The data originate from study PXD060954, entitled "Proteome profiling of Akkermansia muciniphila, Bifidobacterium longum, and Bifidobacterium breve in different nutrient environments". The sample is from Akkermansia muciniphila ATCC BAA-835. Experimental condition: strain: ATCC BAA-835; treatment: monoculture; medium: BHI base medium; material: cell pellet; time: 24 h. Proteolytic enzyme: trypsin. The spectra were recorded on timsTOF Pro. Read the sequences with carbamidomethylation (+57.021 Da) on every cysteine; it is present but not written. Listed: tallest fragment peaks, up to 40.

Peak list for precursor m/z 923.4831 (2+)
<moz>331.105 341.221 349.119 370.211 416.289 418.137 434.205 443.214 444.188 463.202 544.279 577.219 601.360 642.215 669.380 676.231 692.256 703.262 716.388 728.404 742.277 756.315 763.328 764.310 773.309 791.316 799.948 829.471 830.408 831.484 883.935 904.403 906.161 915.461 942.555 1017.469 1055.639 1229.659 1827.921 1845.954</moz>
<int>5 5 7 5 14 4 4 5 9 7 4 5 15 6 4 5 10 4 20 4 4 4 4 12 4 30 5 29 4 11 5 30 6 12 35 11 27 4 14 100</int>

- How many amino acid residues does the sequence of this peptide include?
  The peptide has 17 residues.

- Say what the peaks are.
    416.29 y4
  601.36 y6
  716.39 y7
  829.47 y8
  942.56 y9
  1055.64 y10
  799.95 y15²⁺
  349.12 b3
  577.22 b5
  692.26 b6
  791.32 b7
  904.40 b8
  1017.47 b9
  331.11 b3-H2O
  444.19 b4-H2O
  773.31 b7-H2O
  763.33 a7
  1845.95 parent
  443.21 int(LDDV)

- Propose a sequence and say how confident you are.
  CSTLDDVLIIDNAGVLK - 99%